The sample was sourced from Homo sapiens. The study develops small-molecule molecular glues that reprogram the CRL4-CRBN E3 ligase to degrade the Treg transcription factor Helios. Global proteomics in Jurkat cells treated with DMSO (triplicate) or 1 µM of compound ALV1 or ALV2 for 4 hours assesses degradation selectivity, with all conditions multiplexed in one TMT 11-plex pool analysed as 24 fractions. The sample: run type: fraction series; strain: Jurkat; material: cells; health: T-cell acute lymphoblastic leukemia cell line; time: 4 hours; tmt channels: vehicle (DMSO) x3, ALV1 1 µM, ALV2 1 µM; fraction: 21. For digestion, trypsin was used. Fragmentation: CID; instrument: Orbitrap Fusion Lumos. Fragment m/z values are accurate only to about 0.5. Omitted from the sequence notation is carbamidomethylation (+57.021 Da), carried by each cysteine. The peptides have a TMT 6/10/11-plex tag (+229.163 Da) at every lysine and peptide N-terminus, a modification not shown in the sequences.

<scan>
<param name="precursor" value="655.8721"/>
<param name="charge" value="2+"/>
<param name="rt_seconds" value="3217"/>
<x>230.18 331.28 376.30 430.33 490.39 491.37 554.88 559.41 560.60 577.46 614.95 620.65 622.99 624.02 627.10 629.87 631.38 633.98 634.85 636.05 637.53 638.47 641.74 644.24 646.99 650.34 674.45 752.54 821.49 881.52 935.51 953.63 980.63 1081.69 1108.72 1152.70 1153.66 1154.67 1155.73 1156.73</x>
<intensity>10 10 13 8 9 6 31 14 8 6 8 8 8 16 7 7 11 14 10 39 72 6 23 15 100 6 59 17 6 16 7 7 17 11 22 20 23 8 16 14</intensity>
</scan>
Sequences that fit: {"TVEDFNK": "99%"}
Monoisotopic mass: 1309.7284 Da; Share of listed intensity explained: 50%; Bonds covered: 6 of 6; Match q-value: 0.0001; Organism: Homo sapiens; Observed mass: 1309.730 Da
Ion assignments: {"b1": 331.28, "y1": 376.30, "b2": 430.33, "y2": 490.39, "b3": 559.41, "y3": 637.53, "y3 13C": 638.47, "p-H2O++": 646.99, "b4": 674.45, "y4": 752.54, "b5": 821.49, "y5": 881.52, "b6": 935.51, "y6": 980.63}